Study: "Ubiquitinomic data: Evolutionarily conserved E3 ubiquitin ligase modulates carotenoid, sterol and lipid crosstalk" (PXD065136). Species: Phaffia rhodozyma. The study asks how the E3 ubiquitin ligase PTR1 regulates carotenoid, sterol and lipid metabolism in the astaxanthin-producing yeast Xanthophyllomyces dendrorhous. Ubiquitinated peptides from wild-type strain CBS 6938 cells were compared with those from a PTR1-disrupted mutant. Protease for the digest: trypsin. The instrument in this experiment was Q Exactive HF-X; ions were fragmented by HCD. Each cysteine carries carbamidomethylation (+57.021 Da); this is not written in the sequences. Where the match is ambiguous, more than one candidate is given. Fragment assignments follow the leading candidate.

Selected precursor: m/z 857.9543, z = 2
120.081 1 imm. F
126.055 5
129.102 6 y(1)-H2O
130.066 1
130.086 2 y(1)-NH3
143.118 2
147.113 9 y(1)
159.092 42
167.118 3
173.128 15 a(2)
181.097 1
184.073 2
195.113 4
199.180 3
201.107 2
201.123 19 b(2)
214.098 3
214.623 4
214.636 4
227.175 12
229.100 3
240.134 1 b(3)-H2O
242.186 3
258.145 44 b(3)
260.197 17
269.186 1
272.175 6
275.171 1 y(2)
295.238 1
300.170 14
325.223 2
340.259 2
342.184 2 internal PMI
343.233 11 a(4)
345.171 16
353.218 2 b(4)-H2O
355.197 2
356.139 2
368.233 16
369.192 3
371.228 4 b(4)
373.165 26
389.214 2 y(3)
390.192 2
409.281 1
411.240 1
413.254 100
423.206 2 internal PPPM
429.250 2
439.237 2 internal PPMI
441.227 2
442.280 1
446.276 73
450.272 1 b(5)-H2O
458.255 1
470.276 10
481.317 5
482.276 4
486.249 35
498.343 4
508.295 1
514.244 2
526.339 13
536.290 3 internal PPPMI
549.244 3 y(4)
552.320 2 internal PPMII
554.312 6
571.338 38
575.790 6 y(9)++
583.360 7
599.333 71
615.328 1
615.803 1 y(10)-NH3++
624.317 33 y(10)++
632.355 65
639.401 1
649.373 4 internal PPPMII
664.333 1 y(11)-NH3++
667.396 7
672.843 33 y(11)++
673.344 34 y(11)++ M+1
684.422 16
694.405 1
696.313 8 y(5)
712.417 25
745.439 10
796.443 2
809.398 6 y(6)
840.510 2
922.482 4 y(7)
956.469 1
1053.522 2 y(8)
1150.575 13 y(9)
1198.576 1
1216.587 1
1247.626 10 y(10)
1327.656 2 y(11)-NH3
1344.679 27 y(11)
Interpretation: TVGLPPPMIIFCNQK
Conf.: 99%
Lower-ranked matches: -
Modified residues: only the fixed ones
Taxon: Phaffia rhodozyma
Measured neutral mass: 1713.894 Da
Residues the ladder does not order: T1-V2